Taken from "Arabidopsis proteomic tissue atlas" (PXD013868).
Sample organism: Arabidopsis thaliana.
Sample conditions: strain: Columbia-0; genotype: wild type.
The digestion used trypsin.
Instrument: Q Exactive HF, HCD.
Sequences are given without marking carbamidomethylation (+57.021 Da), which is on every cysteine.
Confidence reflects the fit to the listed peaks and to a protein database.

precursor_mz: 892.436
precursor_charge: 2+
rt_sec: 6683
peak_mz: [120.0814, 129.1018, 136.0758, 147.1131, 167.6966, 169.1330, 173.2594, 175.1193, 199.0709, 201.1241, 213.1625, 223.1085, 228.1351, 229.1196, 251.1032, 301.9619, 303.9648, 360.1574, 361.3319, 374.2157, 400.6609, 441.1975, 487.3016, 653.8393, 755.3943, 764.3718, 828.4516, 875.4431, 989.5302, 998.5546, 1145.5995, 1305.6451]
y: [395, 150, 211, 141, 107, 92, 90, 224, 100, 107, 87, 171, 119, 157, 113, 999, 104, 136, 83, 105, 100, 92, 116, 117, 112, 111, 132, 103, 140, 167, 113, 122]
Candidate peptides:
  ESVYCFFQHVLAQR: 0.90
Mods: only the fixed ones; Theoretical neutral mass: 1782.8512 Da; Intensity explained: 28%; Bonds covered: 5 of 13; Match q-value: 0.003; Measured neutral mass: 1782.857 Da
Ion assignments: 120.0814 immonium F, 175.1193 y1, 136.0758 immonium Y, 998.5546 y8, 1305.6451 y10, 487.3016 y4, 374.2157 y3, 199.0709 b2-H2O